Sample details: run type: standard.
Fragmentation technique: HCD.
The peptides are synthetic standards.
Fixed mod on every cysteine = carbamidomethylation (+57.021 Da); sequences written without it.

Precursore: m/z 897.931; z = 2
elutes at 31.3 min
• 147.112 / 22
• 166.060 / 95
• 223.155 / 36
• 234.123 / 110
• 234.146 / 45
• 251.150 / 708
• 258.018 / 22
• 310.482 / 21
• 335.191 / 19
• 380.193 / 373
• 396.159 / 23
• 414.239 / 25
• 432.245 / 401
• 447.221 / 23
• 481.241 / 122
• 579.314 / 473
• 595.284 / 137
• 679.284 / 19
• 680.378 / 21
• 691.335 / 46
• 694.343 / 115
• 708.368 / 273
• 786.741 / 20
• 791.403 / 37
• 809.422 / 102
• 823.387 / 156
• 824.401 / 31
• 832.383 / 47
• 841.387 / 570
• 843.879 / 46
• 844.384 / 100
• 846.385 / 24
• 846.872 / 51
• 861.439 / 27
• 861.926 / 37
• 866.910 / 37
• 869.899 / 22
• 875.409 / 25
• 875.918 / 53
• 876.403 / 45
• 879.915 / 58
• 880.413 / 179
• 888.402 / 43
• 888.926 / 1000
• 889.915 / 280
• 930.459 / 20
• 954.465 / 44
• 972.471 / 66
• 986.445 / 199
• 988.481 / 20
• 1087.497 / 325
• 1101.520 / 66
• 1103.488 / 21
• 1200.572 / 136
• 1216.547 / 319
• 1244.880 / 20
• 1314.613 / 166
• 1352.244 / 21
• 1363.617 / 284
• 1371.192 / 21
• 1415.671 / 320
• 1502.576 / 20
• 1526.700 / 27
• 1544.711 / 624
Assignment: IHETNLTYEDFPTSK
Posterior probability: 0.99
Modified residues: none
Molecular formula: C80H119N19O28
Calculated mass: 1793.8472 Da
Share of listed intensity explained: 82%
Explained peaks:
p-H2O²⁺ 888.926
b2 251.150
y13 1544.711
y14²⁺ 841.387
y5 579.314
y4 432.245
b3 380.193
y9 1087.497
y12 1415.671
b10 1216.547
b11 1363.617
b6 708.368
y8 986.445
y11 1314.613
y7 823.387
b5 595.284
y10 1200.572
b4 481.241
y6 694.343
b7 809.422
b8 972.471
b9 1101.520
y14-H2O²⁺ 832.383
b6-NH3 691.335
y2 234.146
b8-H2O 954.465
b7-H2O 791.403
a2 223.155
y13-H2O 1526.700
y4-H2O 414.239
y1 147.112
y3 335.191